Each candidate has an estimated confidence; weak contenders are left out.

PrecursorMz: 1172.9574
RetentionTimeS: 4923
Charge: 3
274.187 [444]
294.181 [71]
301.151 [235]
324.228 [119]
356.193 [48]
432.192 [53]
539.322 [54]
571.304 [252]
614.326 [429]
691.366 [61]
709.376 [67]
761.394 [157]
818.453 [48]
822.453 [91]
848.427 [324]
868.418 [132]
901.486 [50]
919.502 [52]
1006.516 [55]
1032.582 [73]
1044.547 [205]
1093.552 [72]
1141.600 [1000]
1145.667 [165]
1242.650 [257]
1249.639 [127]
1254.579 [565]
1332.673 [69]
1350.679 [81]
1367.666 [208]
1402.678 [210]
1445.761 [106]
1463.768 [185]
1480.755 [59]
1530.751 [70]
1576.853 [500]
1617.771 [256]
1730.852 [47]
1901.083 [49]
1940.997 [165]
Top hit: SVNMPIIGGHSGVTIIPLISQC[+57.0215]TPPVSFPQDVR [90%]
Error: +6.7 ppm; Intensity explained: 77%; Bonds covered: 19 of 32; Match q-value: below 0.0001; Protein: Malate dehydrogenase (DPMN_015917, A0A9D4S426); Residues: 191-223; Organism: Dreissena polymorpha; Stretches of unproven order: S1-N3, P5-H10, G12-V13, P17-L18, P25-V26, P29-D31, V32-R33
Fragment assignments: y2 at 274.19, int PPV at 294.18, b3 at 301.15, int PII at 324.23, b4 at 432.19, int PLISQ at 539.32, y10^2 at 571.30, y5 at 614.33, y6 at 761.39, y7 at 848.43, b10 at 1006.52, y9 at 1044.55, b11 at 1093.55, y10 at 1141.60, y11 at 1242.65, b13 at 1249.64, b14-H2O at 1332.67, b14 at 1350.68, y12 at 1402.68, b15-H2O at 1445.76, b15 at 1463.77, y13 at 1530.75, b16 at 1576.85, y14 at 1617.77, y15 at 1730.85, y17 at 1941.00

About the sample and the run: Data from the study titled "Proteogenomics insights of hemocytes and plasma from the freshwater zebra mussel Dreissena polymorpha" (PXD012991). The sample under study is from Dreissena polymorpha. Enzyme used for proteolysis: trypsin. The experiment used Q Exactive as its mass spectrometer.